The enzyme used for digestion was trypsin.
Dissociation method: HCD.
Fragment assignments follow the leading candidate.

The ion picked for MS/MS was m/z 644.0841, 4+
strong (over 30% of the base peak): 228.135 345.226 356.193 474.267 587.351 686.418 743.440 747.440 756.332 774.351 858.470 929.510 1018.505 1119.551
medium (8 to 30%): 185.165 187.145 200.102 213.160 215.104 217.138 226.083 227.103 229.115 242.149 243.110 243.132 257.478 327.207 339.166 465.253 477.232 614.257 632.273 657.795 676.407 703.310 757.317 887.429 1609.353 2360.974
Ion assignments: {"y3 +GIR": 345.23, "y4 +E": 474.27, "y5 +L": 587.35, "y6 +V": 686.42, "y7 +G": 743.44, "y8 +N[Deamidated]": 858.47, "y9 +C[Carbamidomethyl]": 1018.51, "y10 +T": 1119.55, "b6": 632.27, "b7 +A": 703.31, "b8 +A": 774.35, "b9 +L": 887.43, "b6-18": 614.26, "b8-18": 756.33, "b8-17": 757.32, "LV-28 internal": 185.17, "LV internal": 213.16, "LN internal": 228.14, "QL internal": 242.15, "NQ internal": 243.11, "LE internal": 243.13, "LNQ internal": 356.19}
Best candidate: QSGMIDAALVLNQLTC[Carbamidomethyl]N[Deamidated]GVLEGIR, very high
PTMs: carbamidomethylation on C16 and deamidation on N17; Error: +3.3 ppm